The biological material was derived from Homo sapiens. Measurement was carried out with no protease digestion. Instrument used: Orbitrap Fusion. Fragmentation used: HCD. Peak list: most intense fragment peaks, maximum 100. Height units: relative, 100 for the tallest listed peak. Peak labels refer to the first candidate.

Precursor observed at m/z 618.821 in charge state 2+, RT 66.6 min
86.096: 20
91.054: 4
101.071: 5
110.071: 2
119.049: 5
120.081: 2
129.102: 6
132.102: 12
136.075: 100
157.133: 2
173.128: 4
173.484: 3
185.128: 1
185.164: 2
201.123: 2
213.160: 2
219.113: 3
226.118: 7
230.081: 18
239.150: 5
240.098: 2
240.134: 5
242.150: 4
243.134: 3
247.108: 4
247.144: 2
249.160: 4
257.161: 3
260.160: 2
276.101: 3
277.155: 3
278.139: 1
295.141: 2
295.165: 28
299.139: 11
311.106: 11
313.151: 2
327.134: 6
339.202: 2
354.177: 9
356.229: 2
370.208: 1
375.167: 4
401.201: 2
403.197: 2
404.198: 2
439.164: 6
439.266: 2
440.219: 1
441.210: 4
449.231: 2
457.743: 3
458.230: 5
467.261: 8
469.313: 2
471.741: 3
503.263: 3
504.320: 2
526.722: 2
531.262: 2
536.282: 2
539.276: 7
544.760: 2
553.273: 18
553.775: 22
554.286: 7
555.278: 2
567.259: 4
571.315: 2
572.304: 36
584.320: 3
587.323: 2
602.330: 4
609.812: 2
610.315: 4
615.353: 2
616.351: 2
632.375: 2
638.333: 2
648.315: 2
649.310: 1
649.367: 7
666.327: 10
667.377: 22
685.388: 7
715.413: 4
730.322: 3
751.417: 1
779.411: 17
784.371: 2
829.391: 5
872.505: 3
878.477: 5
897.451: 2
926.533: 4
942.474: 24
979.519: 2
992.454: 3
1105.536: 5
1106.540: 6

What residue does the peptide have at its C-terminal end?
Residue: leucine or isoleucine (L/I).

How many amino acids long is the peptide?
9 residues in total.

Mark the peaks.
132.102 (y(1) +L); 295.165 (y(2) +Y); 458.230 (y(3) +Y); 571.315 (y(4) +I); 926.533 (y(7) +QKV); 311.106 (b(2) +YM[Oxidation]); 439.164 (b(3) +Q); 567.259 (b(4) +K); 666.327 (b(5) +V); 779.411 (b(6) +I); 942.474 (b(7) +Y); 471.741 (b(7)++); 1105.536 (b(8) +Y); 553.273 (b(8)++); 277.155 (y(2)-H2O); 440.219 (y(3)-H2O); 247.108 (b(2)-CH4SO); 375.167 (b(3)-CH4SO); 503.263 (b(4)-CH4SO); 602.330 (b(5)-CH4SO); 648.315 (b(5)-H2O); 715.413 (b(6)-CH4SO); 878.477 (b(7)-CH4SO); 544.760 (b(8)-NH3++); 638.333 (a(5)); 751.417 (a(6)); 609.812 (precursor-H2O++); 185.164 (VI-CO internal); 213.160 (VI internal); 257.161 (QK internal); 276.101 (M[Oxidation]Q internal); 299.139 (YY-CO internal); 327.134 (YY internal); 356.229 (QKV internal); 404.198 (M[Oxidation]QK internal); 469.313 (QKVI internal); 504.320 (KVIY internal); 86.096 (L/I immonium); 101.071 (Q immonium); 136.075 (Y immonium); 553.775 (b(8)++ isotope)

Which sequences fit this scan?
YM[Oxidation]QKVIYYL
Conf.: secure, 99%